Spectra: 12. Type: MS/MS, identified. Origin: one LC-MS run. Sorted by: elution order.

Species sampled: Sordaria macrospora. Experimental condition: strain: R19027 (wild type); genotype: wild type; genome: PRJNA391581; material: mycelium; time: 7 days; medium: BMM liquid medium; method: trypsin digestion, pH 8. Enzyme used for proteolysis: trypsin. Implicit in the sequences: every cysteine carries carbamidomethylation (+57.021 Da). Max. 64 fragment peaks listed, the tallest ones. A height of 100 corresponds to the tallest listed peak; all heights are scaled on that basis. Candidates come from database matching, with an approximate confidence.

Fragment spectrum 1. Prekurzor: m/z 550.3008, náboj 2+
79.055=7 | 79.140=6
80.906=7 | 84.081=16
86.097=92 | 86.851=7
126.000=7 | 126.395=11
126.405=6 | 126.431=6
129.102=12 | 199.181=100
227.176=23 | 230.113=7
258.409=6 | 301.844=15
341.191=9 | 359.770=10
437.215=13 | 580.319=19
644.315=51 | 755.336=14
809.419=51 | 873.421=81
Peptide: LITQGM[Oxidation]VHGK
Conf.: 0.90
Next best: none in contention
Monoisotopic mass: 1098.5856 Da; Precursor error: +1.3 ppm; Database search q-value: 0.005; Protein match: leucine--tRNA ligase (SMACR_02658, A0A8S9A836); Organism: Sordaria macrospora; Neutral mass: 1098.587 Da
Peak annotations: 84.081 (K-NH3 immonium), 86.097 (L/I immonium), 129.102 (y(1)-H2O), 199.181 (a(2)), 227.176 (b(2)), 230.113 (int. TQ), 341.191 (y(3)), 437.215 (y(8)++), 580.319 (y(6)-CH4SO), 644.315 (y(6)), 809.419 (y(8)-CH4SO), 873.421 (y(8))

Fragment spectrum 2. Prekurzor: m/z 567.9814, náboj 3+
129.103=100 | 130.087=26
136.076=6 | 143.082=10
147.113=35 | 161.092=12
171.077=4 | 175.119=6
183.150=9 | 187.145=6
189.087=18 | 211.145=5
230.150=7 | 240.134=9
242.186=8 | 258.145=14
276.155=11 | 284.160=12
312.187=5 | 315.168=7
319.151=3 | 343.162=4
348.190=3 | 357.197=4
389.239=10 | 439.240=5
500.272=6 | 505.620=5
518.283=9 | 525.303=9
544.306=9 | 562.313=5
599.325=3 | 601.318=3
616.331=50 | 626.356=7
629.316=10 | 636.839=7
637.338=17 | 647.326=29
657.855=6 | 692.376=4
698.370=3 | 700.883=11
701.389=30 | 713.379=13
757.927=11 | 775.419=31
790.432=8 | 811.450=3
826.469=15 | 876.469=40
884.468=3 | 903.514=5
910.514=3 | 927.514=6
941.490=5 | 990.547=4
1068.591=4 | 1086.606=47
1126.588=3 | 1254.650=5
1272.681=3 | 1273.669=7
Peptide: STIKGEPLTKEEIEK
Conf.: 0.99
Next best: none in contention
Monoisotopic mass: 1700.9196 Da; Precursor error: +1.6 ppm; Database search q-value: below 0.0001; Protein match: Phosphoketolase (SMACR_06396, A0A8S8ZI62); Organism: Sordaria macrospora; Neutral mass: 1700.922 Da
Peak annotations: 129.103 (y(1)-H2O), 130.087 (y(1)-NH3), 147.113 (y(1)), 161.092 (a(2)), 171.077 (b(2)-H2O), 183.150 (int. PL-CO), 189.087 (b(2)), 211.145 (int. PL), 230.150 (int. TK), 242.186 (int. IK), 258.145 (y(2)-H2O), 276.155 (y(2)), 284.160 (b(3)-H2O), 315.168 (int. KGE), 348.190 (b(7)-H2O++), 357.197 (b(7)++), 389.239 (y(3)), 500.272 (y(4)-H2O), 518.283 (y(4)), 599.325 (y(10)-H2O++), 616.331 (b(6)), 629.316 (y(5)-H2O), 636.839 (y(11)++), 647.326 (y(5)), 692.376 (y(12)-NH3++), 698.370 (int. PLTKEE), 700.883 (y(12)++), 713.379 (b(7)), 775.419 (y(6)), 826.469 (b(8)), 876.469 (y(7)), 927.514 (b(9)), 1068.591 (y(9)-H2O), 1086.606 (y(9)), 1254.650 (y(11)-H2O), 1272.681 (y(11))

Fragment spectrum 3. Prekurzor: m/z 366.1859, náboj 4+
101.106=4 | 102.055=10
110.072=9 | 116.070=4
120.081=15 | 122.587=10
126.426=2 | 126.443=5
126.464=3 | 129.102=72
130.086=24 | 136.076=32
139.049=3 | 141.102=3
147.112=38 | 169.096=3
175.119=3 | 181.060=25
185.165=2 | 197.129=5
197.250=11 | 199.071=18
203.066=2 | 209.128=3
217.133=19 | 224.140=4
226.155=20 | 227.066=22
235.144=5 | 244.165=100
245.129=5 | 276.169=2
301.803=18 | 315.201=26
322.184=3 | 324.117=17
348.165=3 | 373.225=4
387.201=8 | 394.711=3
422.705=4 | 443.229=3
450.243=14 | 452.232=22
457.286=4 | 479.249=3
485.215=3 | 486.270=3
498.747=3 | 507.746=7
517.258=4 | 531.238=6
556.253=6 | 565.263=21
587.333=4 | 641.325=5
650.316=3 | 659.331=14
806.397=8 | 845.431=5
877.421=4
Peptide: EDPFKKAESDAPK
Conf.: 0.90
Next best: none in contention
Monoisotopic mass: 1460.7147 Da; Precursor error: -0.2 ppm; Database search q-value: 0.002; Protein match: Large ribosomal subunit protein uL18 C-terminal eukaryotes domain-containing protein (SMACR_05557, A0A8S8ZYM3); Organism: Sordaria macrospora; Neutral mass: 1460.714 Da
Peak annotations: 101.106 (K immonium), 102.055 (a(1)), 120.081 (F immonium), 122.587 (y(2)++), 129.102 (y(1)-H2O), 130.086 (y(1)-NH3), 141.102 (int. AP-CO), 147.112 (y(1)), 169.096 (int. AP), 203.066 (int. SD), 217.133 (int. PF-CO), 226.155 (y(2)-H2O), 227.066 (b(2)-H2O), 244.165 (y(2)), 245.129 (int. PF), 276.169 (int. FK), 315.201 (y(3)), 324.117 (b(3)-H2O), 373.225 (int. PFK), 507.746 (b(9)-H2O++), 517.258 (y(5)), 565.263 (b(10)-H2O++), 845.431 (y(8))

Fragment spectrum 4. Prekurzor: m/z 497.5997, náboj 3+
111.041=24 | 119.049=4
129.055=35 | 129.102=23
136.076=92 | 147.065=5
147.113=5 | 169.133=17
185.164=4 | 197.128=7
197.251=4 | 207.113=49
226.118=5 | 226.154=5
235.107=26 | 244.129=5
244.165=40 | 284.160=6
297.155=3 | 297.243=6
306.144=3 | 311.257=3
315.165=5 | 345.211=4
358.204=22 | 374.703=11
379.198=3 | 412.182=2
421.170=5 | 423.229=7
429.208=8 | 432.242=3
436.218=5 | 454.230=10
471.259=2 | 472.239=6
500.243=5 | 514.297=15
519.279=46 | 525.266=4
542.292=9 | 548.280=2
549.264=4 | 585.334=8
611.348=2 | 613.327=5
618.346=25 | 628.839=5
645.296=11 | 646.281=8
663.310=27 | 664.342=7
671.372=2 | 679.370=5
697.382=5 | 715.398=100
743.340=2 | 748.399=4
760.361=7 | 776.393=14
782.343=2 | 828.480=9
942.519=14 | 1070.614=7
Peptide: YAADKNIPVSSTPK
Conf.: 0.99
Next best: none in contention
Monoisotopic mass: 1489.7777 Da; Precursor error: -0.3 ppm; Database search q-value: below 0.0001; Protein match: Argininosuccinate synthase (SMACR_05724, A0A8S9A3T6); Organism: Sordaria macrospora; Neutral mass: 1489.777 Da
Peak annotations: 129.102 (y(1)-H2O), 136.076 (Y immonium), 147.113 (y(1)), 169.133 (int. PV-CO), 197.128 (int. PV), 207.113 (a(2)), 226.154 (y(2)-H2O), 235.107 (b(2)), 244.129 (int. DK), 244.165 (y(2)), 284.160 (int. PVS), 306.144 (b(3)), 315.165 (int. ADK), 345.211 (y(3)), 358.204 (y(7)++), 421.170 (b(4)), 429.208 (int. ADKN), 432.242 (y(4)), 471.259 (int. DKNI), 472.239 (int. PVSST), 519.279 (y(5)), 549.264 (b(5)), 618.346 (y(6)), 628.839 (y(12)++), 645.296 (b(6)-H2O), 646.281 (b(6)-NH3), 663.310 (b(6)), 664.342 (b(13)-NH3++), 697.382 (y(7)-H2O), 715.398 (y(7)), 748.399 (a(7)), 776.393 (b(7)), 828.480 (y(8)), 942.519 (y(9)), 1070.614 (y(10))

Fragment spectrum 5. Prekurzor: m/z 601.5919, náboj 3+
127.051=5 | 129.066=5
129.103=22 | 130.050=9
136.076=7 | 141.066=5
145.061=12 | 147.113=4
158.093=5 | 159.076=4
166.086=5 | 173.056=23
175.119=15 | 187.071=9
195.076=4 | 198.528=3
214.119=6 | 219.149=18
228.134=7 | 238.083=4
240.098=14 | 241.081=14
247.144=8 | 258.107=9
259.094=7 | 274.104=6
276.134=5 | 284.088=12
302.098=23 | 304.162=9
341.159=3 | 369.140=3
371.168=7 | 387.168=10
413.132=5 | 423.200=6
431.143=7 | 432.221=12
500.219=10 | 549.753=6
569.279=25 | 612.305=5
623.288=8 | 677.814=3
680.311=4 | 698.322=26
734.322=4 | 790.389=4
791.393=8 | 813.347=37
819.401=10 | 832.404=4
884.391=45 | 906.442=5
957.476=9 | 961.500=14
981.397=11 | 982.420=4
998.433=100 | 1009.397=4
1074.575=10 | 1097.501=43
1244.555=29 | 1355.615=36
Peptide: DGEEQFVNADEHQER
Conf.: 0.99
Next best: none in contention
Monoisotopic mass: 1801.7503 Da; Precursor error: +2.0 ppm; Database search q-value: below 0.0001; Protein match: Partial AB-hydrolase lipase domain-containing protein (SMACR_09057, A0A8S9A2R9); Organism: Sordaria macrospora; Neutral mass: 1801.754 Da
Peak annotations: 145.061 (a(2)), 158.093 (y(1)-NH3), 159.076 (int. GE-CO), 173.056 (b(2)), 175.119 (y(1)), 187.071 (int. GE), 214.119 (int. VN), 219.149 (int. FV-CO), 240.098 (int. EQ-H2O), 241.081 (int. EE-H2O), 247.144 (int. FV), 258.107 (int. EQ), 259.094 (int. EE), 274.104 (a(3)), 276.134 (int. QF), 284.088 (b(3)-H2O), 302.098 (b(3)), 304.162 (y(2)), 413.132 (b(4)-H2O), 431.143 (b(4)), 432.221 (y(3)), 569.279 (y(4)), 677.814 (y(11)-H2O++), 680.311 (y(5)-H2O), 698.322 (y(5)), 813.347 (y(6)), 884.391 (y(7)), 981.397 (y(8)-NH3), 998.433 (y(8)), 1097.501 (y(9)), 1244.555 (y(10))

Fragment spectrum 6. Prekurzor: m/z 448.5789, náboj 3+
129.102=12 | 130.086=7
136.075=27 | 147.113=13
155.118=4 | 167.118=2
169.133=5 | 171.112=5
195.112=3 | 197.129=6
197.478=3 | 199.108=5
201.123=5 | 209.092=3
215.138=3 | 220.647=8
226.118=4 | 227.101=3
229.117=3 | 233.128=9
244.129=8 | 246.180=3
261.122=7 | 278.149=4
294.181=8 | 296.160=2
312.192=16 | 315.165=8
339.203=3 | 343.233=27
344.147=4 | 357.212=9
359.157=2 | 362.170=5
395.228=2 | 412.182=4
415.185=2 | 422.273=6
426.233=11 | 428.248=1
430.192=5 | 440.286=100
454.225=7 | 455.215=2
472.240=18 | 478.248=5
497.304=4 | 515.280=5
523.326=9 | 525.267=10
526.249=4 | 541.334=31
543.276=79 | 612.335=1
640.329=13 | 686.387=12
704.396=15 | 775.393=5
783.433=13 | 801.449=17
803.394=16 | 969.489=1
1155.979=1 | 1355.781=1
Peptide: KDIDAPYTPPVK
Conf.: 0.99
Next best: none in contention
Monoisotopic mass: 1342.7133 Da; Precursor error: +1.2 ppm; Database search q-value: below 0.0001; Protein match: cAMP-dependent protein kinase (SMACR_07080, A0A8S8ZHK5); Organism: Sordaria macrospora; Neutral mass: 1342.715 Da
Peak annotations: 129.102 (y(1)-H2O), 130.086 (y(1)-NH3), 136.075 (Y immonium), 147.113 (y(1)), 167.118 (int. PP-CO), 169.133 (int. PV-CO), 171.112 (int. TP-CO), 195.112 (int. PP), 197.129 (int. PV), 199.108 (int. TP), 201.123 (int. DI-CO), 220.647 (y(4)++), 226.118 (b(2)-H2O), 227.101 (b(2)-NH3), 229.117 (int. DI), 233.128 (int. PY-CO), 244.129 (b(2)), 246.180 (y(2)), 261.122 (int. PY), 278.149 (int. TPP-H2O), 294.181 (int. PPV), 296.160 (int. TPP), 339.203 (b(3)-H2O), 343.233 (y(3)), 344.147 (int. DID), 357.212 (b(3)), 362.170 (int. PYT), 395.228 (int. TPPV), 415.185 (int. DIDA), 422.273 (y(4)-H2O), 440.286 (y(4)), 454.225 (b(4)-H2O), 455.215 (b(4)-NH3), 472.240 (b(4)), 515.280 (a(5)), 523.326 (y(5)-H2O), 525.267 (b(5)-H2O), 526.249 (b(5)-NH3), 541.334 (y(5)), 543.276 (b(5)), 612.335 (a(6)), 640.329 (b(6)), 686.387 (y(6)-H2O), 704.396 (y(6)), 775.393 (a(7)), 783.433 (y(7)-H2O), 801.449 (y(7)), 803.394 (b(7))

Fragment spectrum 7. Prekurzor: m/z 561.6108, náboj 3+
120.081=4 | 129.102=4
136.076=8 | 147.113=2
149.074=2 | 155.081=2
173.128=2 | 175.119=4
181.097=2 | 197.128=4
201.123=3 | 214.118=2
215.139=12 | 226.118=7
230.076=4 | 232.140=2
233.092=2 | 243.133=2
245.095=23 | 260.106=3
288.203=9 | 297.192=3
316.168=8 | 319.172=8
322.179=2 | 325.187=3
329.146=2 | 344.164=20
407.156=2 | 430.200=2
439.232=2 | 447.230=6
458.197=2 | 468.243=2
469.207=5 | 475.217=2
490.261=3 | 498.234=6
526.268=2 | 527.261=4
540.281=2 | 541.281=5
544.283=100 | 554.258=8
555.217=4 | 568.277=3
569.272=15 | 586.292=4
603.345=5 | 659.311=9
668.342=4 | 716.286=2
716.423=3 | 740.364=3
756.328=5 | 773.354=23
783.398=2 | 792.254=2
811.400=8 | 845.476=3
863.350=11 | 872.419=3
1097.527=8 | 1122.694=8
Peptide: ELPM[Oxidation]VPGAVNDPQSGR
Conf.: 0.99
Next best: none in contention
Monoisotopic mass: 1681.8094 Da; Precursor error: +0.7 ppm; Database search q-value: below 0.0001; Protein match: WSC domain-containing protein (SMACR_04850, A0A8S8ZXU5); Organism: Sordaria macrospora; Neutral mass: 1681.811 Da
Peak annotations: 155.081 (int. PG), 175.119 (y(1)), 197.128 (int. VP), 214.118 (int. VN), 215.139 (a(2)), 226.118 (int. PQ), 230.076 (int. ND), 232.140 (y(2)), 243.133 (b(2)), 245.095 (int. PM[Oxidation]), 319.172 (y(3)), 322.179 (b(3)-H2O), 325.187 (int. VPGA), 329.146 (int. VND), 344.164 (int. PM[Oxidation]V), 430.200 (y(4)-NH3), 439.232 (int. PGAVN), 447.230 (y(4)), 469.207 (b(4)-H2O), 498.234 (int. PM[Oxidation]VPG), 526.268 (y(5)-H2O), 527.261 (y(5)-NH3), 540.281 (precursor-CH4SO+++), 544.283 (y(5)), 554.258 (int. PGAVND), 568.277 (b(5)-H2O), 569.272 (int. PM[Oxidation]VPGA), 586.292 (b(5)), 659.311 (y(6)), 740.364 (b(7)), 756.328 (y(7)-NH3), 773.354 (y(7)), 811.400 (b(8)), 872.419 (y(8)), 1097.527 (y(11))

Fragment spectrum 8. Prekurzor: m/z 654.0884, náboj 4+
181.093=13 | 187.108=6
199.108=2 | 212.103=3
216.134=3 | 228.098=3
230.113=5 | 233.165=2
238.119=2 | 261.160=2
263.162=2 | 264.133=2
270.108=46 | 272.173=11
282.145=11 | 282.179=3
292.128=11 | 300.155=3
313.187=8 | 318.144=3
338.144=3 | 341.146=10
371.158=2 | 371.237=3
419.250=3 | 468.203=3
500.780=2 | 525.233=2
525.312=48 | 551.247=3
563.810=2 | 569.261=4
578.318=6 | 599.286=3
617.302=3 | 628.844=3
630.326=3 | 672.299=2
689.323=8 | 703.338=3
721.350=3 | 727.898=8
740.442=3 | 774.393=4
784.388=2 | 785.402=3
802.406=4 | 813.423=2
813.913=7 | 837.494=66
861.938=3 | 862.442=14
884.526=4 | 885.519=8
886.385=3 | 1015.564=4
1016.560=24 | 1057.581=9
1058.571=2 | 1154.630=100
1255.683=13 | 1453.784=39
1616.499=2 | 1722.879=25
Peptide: GSTQFLSVAPGDPTTPGYPSKPGVPR
Conf.: 0.99
Next best: none in contention
Monoisotopic mass: 2612.3235 Da; Precursor error: +0.4 ppm; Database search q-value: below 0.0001; Protein match: Uncharacterized protein (SMACR_02840, A0A8S8ZV32); Organism: Sordaria macrospora; Neutral mass: 2612.324 Da
Peak annotations: 187.108 (int. SV), 199.108 (int. PT), 212.103 (int. TQ-H2O), 216.134 (int. SK), 228.098 (b(3)-H2O), 230.113 (int. TQ), 233.165 (int. FL-CO), 261.160 (int. FL), 263.162 (y(5)++), 270.108 (int. PGD), 272.173 (y(2)), 282.145 (int. PTT-H2O), 300.155 (int. PTT), 313.187 (int. PSK), 318.144 (int. PGY), 341.146 (int. APGD), 371.158 (int. GDPT), 371.237 (y(3)), 419.250 (y(8)++), 500.780 (y(9)++), 525.312 (y(5)), 617.302 (b(6)-NH3), 630.326 (int. PGYPSK), 703.338 (b(7)-H2O), 721.350 (b(7)), 740.442 (y(7)), 802.406 (b(8)-H2O), 813.423 (y(16)++), 837.494 (y(8)), 861.938 (y(17)++), 1057.581 (y(10)), 1154.630 (y(11)), 1255.683 (y(12)), 1453.784 (y(14)), 1722.879 (y(17))

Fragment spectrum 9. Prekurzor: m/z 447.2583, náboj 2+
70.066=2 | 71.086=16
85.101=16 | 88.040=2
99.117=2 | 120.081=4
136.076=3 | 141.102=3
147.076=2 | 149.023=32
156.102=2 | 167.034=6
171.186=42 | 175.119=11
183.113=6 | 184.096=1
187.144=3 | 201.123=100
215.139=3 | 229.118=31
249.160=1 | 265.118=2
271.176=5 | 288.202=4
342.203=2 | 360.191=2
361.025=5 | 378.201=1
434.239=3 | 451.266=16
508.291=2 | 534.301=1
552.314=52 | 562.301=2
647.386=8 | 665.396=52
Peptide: DLLTYLR
Conf.: 0.99
Next best: none in contention
Monoisotopic mass: 892.5018 Da; Precursor error: +0.3 ppm; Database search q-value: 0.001; Protein match: DNA-directed RNA polymerase III subunit RPC9 (SMACR_02468, A0A8S8ZS80); Organism: Sordaria macrospora; Neutral mass: 892.502 Da
Peak annotations: 88.040 (a(1)), 136.076 (Y immonium), 175.119 (y(1)), 187.144 (int. LT-CO), 201.123 (a(2)), 215.139 (int. LT), 229.118 (b(2)), 265.118 (int. TY), 271.176 (y(2)-NH3), 288.202 (y(2)), 342.203 (b(3)), 360.191 (int. LTY-H2O), 378.201 (int. LTY), 434.239 (y(3)-NH3), 451.266 (y(3)), 534.301 (y(4)-H2O), 552.314 (y(4)), 647.386 (y(5)-H2O), 665.396 (y(5))

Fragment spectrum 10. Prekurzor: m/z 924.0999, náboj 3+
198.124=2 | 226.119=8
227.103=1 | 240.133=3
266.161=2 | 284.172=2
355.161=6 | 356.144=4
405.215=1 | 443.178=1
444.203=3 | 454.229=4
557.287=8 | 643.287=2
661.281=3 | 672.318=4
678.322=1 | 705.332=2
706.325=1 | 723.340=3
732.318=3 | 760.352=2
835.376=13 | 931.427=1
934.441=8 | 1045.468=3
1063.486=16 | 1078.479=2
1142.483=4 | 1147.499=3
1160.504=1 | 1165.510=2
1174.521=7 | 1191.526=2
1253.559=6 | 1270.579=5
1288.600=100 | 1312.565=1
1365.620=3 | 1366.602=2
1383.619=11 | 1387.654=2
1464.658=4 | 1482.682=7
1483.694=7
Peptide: EKFGFNPEESFAVPQEVYDLCHK
Conf.: 0.99
Next best: none in contention
Monoisotopic mass: 2769.2745 Da; Precursor error: +1.2 ppm; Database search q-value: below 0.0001; Protein match: Transketolase (SMACR_04018, A0A8S8ZPE7); Organism: Sordaria macrospora; Neutral mass: 2769.278 Da
Peak annotations: 198.124 (int. PQ-CO), 226.119 (int. PQ), 227.103 (int. PE), 240.133 (b(2)-H2O), 266.161 (y(2)-H2O), 284.172 (y(2)), 355.161 (int. PQE), 356.144 (int. PEE), 405.215 (b(3)), 443.178 (int. PEES), 444.203 (y(3)), 454.229 (int. VPQE), 557.287 (y(4)), 661.281 (int. PEESFA), 672.318 (y(5)), 705.332 (b(6)-H2O), 706.325 (b(6)-NH3), 723.340 (b(6)), 732.318 (int. PQEVYD), 835.376 (y(6)), 931.427 (b(8)-H2O), 934.441 (y(7)), 1045.468 (y(8)-H2O), 1063.486 (y(8)), 1078.479 (b(9)), 1147.499 (b(10)-H2O), 1165.510 (b(10)), 1174.521 (y(9)-NH3), 1191.526 (y(9)), 1270.579 (y(10)-H2O), 1288.600 (y(10)), 1312.565 (b(11)), 1365.620 (b(12)-H2O), 1366.602 (b(12)-NH3), 1383.619 (b(12)), 1387.654 (y(11)), 1464.658 (b(13)-H2O), 1482.682 (b(13)), 1483.694 (b(13) isotope)

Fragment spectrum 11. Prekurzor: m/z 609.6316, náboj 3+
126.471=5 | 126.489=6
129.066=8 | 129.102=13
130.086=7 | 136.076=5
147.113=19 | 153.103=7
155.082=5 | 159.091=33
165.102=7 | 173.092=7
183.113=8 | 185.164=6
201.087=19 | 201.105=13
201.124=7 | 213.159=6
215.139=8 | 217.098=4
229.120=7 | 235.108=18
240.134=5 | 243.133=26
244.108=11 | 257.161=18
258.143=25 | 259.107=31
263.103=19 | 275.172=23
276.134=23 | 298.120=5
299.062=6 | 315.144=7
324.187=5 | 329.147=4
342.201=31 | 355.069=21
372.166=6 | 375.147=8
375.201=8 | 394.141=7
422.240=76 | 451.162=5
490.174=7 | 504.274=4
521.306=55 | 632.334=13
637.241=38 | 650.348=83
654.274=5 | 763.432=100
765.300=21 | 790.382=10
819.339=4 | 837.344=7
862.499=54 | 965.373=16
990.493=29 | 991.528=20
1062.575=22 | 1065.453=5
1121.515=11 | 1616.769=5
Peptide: FDMGWQAEVLEVFQK
Conf.: 0.99
Next best: none in contention
Monoisotopic mass: 1825.8709 Da; Precursor error: +1.1 ppm; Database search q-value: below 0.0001; Protein match: Trehalose-6-phosphate phosphatase (SMACR_07606, A0A8S9A197); Organism: Sordaria macrospora; Neutral mass: 1825.873 Da
Peak annotations: 129.102 (y(1)-H2O), 130.086 (y(1)-NH3), 147.113 (y(1)), 159.091 (W immonium), 173.092 (int. AE-CO), 185.164 (int. VL-CO), 201.087 (int. AE), 213.159 (int. VL), 215.139 (int. LE-CO), 235.108 (a(2)), 243.133 (int. LE), 244.108 (int. GW), 257.161 (y(2)-H2O), 258.143 (y(2)-NH3), 263.103 (b(2)), 275.172 (y(2)), 276.134 (int. FQ), 315.144 (int. WQ), 329.147 (int. QAE), 342.201 (int. EVL), 372.166 (int. GWQ), 375.147 (int. MGW), 375.201 (int. VFQ), 394.141 (b(3)), 422.240 (y(3)), 451.162 (b(4)), 490.174 (int. DMGW), 504.274 (y(4)-NH3), 521.306 (y(4)), 632.334 (y(5)-H2O), 637.241 (b(5)), 650.348 (y(5)), 763.432 (y(6)), 765.300 (b(6)), 862.499 (y(7)), 965.373 (b(8)), 991.528 (y(8)), 1062.575 (y(9))

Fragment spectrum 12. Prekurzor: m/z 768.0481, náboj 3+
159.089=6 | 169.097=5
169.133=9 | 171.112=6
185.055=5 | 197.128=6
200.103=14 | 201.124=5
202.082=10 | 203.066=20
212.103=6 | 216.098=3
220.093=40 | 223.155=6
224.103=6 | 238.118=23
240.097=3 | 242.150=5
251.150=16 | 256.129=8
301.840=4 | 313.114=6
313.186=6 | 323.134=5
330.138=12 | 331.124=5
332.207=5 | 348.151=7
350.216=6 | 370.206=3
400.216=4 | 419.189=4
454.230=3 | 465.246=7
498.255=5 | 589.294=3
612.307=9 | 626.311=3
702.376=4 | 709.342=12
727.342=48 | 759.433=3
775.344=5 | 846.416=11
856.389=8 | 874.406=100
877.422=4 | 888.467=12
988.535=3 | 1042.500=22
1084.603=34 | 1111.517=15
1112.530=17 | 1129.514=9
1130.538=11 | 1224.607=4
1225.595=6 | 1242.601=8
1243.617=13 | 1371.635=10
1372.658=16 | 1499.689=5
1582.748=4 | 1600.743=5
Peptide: HLVDFDFPASLEQTLGLAQSN
Conf.: 0.99
Next best: none in contention
Monoisotopic mass: 2301.1277 Da; Precursor error: -2.3 ppm; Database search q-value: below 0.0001; Protein match: CobW/HypB/UreG nucleotide-binding domain-containing protein (SMACR_00878, A0A8S8ZRJ2); Organism: Sordaria macrospora; Neutral mass: 2301.122 Da
Peak annotations: 169.097 (int. PA), 171.112 (int. LG), 200.103 (int. AQ), 201.124 (int. SL), 202.082 (y(2)-H2O), 203.066 (y(2)-NH3), 216.098 (int. QS), 220.093 (y(2)), 223.155 (a(2)), 238.118 (int. PAS-H2O), 242.150 (int. GLA), 251.150 (b(2)), 256.129 (int. PAS), 313.186 (int. LAQ), 330.138 (y(3)-H2O), 331.124 (y(3)-NH3), 332.207 (b(3)-H2O), 348.151 (y(3)), 350.216 (b(3)), 370.206 (int. GLAQ), 400.216 (int. QTLG), 419.189 (y(4)), 465.246 (b(4)), 498.255 (int. PASLE), 589.294 (y(6)), 612.307 (b(5)), 626.311 (int. PASLEQ), 702.376 (y(7)), 709.342 (b(6)-H2O), 727.342 (b(6)), 846.416 (a(7)), 856.389 (b(7)-H2O), 874.406 (b(7)), 877.422 (b(16)-NH3++), 1042.500 (b(9)), 1111.517 (b(10)-H2O), 1112.530 (b(10)-H2O isotope), 1129.514 (b(10)), 1224.607 (b(11)-H2O), 1242.601 (b(11)), 1243.617 (y(12)-NH3), 1371.635 (b(12)), 1499.689 (b(13)), 1582.748 (b(14)-H2O), 1600.743 (b(14))